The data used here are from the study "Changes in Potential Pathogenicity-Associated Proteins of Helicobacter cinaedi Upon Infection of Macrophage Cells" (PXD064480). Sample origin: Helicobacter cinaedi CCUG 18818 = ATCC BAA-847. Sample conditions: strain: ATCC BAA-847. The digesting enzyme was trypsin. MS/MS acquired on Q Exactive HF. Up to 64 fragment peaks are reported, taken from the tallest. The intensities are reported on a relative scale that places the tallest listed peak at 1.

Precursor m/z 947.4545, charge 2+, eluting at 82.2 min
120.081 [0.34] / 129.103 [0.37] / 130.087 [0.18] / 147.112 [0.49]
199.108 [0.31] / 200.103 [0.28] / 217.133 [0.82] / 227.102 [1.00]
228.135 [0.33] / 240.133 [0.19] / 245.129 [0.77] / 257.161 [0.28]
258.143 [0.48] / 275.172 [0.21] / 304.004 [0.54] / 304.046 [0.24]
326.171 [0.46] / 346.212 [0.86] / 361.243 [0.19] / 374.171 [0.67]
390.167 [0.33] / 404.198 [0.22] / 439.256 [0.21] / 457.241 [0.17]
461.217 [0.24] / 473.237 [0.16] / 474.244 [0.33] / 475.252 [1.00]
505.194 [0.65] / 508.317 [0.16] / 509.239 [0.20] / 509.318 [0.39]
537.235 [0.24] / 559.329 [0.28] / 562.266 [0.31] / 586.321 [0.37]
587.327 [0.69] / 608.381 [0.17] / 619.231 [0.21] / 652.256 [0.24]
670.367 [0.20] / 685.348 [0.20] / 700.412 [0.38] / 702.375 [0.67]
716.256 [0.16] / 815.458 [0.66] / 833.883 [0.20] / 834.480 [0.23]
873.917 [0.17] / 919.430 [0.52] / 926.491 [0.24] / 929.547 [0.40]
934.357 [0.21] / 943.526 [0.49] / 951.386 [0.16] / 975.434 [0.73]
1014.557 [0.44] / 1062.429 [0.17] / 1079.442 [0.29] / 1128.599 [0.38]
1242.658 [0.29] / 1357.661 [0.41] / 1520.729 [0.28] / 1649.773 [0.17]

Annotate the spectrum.
m/z 120.08: immonium F
m/z 129.10: y1-H2O
m/z 130.09: y1-NH3
m/z 147.11: y1
m/z 199.11: int. PE-CO
m/z 200.10: int. AQ
m/z 217.13: a2
m/z 227.10: int. PE
m/z 228.14: int. IN
m/z 245.13: b2
m/z 257.16: y2-H2O
m/z 258.14: y2-NH3
m/z 275.17: y2
m/z 346.21: y3
m/z 374.17: b3
m/z 390.17: int. PEY
m/z 457.24: y4-H2O
m/z 475.25: y4
m/z 505.19: int. PEYD
m/z 509.24: a4
m/z 537.24: b4
m/z 619.23: int. PEYDN
m/z 652.26: b5
m/z 685.35: y6-NH3
m/z 702.38: y6
m/z 815.46: y7
m/z 873.92: y15++
m/z 926.49: y8-NH3
m/z 934.36: b8-NH3
m/z 943.53: y8
m/z 951.39: b8
m/z 1014.56: y9
m/z 1062.43: b9-NH3
m/z 1079.44: b9
m/z 1128.60: y10
m/z 1242.66: y11
m/z 1357.66: y12
m/z 1520.73: y13
m/z 1649.77: y14

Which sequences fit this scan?
#1 FPEYDNNAQINIEAQK: secure, 99%

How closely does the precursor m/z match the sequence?
Computed m/z 947.4525, giving +2.1 ppm error.

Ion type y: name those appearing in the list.
y1, y2, y3, y4, y6, y7, y8, y9, y10, y11, y12, y13, y14 and y15.